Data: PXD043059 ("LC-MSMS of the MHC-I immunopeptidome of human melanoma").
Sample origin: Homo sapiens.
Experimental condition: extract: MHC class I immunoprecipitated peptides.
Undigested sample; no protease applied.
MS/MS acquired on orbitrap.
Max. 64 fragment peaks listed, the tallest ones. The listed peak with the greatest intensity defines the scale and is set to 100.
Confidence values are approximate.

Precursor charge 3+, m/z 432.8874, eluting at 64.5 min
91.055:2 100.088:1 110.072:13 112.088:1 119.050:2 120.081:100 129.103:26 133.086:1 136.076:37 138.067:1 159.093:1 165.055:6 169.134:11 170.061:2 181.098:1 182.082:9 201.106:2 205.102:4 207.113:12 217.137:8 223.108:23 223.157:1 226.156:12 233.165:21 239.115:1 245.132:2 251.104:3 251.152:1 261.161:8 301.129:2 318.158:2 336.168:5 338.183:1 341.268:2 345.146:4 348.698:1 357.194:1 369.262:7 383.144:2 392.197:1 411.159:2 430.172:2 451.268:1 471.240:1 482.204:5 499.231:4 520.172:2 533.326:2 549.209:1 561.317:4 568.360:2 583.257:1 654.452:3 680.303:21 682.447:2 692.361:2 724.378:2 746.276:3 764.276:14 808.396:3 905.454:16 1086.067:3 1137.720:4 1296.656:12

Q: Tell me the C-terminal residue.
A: Tyrosine, i.e. Y.

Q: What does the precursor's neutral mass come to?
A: 1295.640 Da = 3 × (m/z − 1.00728).

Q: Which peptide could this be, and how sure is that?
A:
1. FLMPKPTHYY (prob. 0.99)

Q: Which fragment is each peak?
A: [(110.072, "immonium H"), (120.081, "immonium F"), (136.076, "immonium Y"), (182.082, "y(1)"), (217.137, "internal LM-28"), (226.156, "internal PK"), (233.165, "a(2)"), (239.115, "internal TH"), (245.132, "internal LM"), (261.161, "b(2)"), (301.129, "internal HY"), (318.158, "internal PTH-18"), (336.168, "internal PTH"), (345.146, "y(2)"), (348.698, "b(6)-18^2"), (357.194, "internal MPK"), (392.197, "b(3)"), (471.240, "b(4)-18"), (482.204, "y(3)"), (499.231, "internal PTHY"), (561.317, "internal PKPTH"), (583.257, "y(4)"), (680.303, "y(5)"), (724.378, "internal PKPTHY"), (808.396, "y(6)"), (905.454, "y(7)"), (1296.656, "precursor")]

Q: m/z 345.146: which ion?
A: You are looking at y(2) at m/z 345.146, which corresponds to the last 2 residues (YY), charge 1+.

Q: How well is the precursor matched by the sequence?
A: Against the calculated m/z of 432.8864, the error is +2.4 ppm.

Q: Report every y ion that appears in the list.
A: y1, y2, y3, y4, y5, y6 and y7.

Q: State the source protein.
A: Transformation/transcription domain-associated protein (TRRAP, Q9Y4A5), residues 3484 to 3493.